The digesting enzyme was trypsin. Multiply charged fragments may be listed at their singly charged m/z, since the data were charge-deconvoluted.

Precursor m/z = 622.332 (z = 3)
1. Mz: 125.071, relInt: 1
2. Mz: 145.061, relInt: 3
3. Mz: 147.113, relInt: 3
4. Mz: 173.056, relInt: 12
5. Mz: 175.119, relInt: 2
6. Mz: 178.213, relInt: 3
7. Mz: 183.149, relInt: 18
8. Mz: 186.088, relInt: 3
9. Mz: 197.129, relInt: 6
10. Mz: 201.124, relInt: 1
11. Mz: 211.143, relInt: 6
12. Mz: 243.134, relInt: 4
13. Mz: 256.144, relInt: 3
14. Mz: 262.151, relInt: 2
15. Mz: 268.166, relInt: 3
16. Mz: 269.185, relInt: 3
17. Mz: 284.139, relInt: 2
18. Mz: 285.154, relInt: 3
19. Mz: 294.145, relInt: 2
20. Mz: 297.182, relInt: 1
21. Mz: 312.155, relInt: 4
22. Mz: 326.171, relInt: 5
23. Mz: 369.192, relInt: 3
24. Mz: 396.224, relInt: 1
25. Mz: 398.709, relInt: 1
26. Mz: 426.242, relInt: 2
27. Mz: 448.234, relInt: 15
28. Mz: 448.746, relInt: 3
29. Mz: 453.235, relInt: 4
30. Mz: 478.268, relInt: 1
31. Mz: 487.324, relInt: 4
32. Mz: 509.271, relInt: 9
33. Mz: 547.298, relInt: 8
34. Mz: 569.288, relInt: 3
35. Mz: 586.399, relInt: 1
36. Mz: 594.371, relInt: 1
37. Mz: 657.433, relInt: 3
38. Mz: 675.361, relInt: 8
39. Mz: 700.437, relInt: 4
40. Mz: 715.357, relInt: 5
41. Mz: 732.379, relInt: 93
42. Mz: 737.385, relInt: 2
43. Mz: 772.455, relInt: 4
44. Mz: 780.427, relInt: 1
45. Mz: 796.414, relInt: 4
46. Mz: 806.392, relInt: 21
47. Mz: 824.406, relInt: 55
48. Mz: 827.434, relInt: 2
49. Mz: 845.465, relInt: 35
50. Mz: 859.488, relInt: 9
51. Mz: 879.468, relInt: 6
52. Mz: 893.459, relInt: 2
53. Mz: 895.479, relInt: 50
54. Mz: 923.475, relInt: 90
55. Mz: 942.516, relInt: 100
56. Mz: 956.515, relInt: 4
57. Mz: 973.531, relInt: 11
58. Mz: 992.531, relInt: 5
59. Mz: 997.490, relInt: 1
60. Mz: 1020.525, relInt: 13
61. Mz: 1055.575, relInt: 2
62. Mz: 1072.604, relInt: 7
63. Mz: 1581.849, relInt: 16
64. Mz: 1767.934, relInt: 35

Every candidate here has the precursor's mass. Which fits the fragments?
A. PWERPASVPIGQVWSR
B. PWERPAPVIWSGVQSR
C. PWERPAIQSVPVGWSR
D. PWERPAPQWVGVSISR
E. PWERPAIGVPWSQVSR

PWERPASVPIGQVWSR, labeled A. b and y ions with a match: 16 for A, 8 for B, 9 for C, 8 for D and 8 for E.

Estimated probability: 0.99
Ions assigned:
mz,ion
942.516,y8
732.379,y6
923.475,b8
824.406,b7
895.479,a8
1767.934,y15
845.465,y7
806.392,b7-H2O
183.149,PI-CO internal
1581.849,y14
448.234,y3
1020.525,b9
547.298,y4
675.361,y5
211.143,PI internal
197.129,VP internal
992.531,a9
715.357,y6-NH3
453.235,b8-H2O^2
796.414,a7
186.088,GQ internal
569.288,b4
268.166,PIG internal
369.192,b6^2
256.144,a2
285.154,GQV internal
284.139,b2
175.119,y1
262.151,y2
396.224,PIGQ internal